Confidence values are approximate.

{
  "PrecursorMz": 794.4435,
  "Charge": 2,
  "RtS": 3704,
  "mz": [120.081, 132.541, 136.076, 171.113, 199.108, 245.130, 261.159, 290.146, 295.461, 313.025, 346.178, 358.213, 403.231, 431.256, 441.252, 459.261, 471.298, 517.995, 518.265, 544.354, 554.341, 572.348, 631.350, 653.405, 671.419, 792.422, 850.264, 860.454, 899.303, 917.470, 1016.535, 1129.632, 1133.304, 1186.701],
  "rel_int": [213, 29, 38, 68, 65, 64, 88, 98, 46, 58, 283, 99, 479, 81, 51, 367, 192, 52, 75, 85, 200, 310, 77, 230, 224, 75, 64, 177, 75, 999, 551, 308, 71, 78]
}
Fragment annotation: [(290.146, "y(2)"), (403.231, "y(3)"), (518.265, "y(4)"), (631.350, "y(5)"), (860.454, "y(7)"), (917.470, "y(8)"), (1016.535, "y(9)"), (1129.632, "y(10)"), (199.108, "b(2)"), (346.178, "b(3)"), (459.261, "b(4)"), (572.348, "b(5)"), (671.419, "b(6)"), (441.252, "b(4)-H2O"), (554.341, "b(5)-H2O"), (653.405, "b(6)-H2O"), (171.113, "a(2)"), (544.354, "a(5)"), (245.130, "PF internal"), (261.159, "FL internal"), (358.213, "PFL internal"), (471.298, "PFLL internal"), (120.081, "immonium F")]
Ranked matches:
* TPFLLVGTQIDLRD (0.99)
Modified residues: none
Chemical formula: C72H118N18O22
Calculated mass: 1586.8668 Da
Matched intensity: 89%
Bonds covered: 10 of 13
Source protein: Cell division control protein 42 homolog (CDC42, P60953)
Protein positions: 108-121
Order not fixed by the main ion series: T1-P2, T8-Q9, R13-D14

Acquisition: The sample material stems from Homo sapiens. The method of fragmentation was HCD.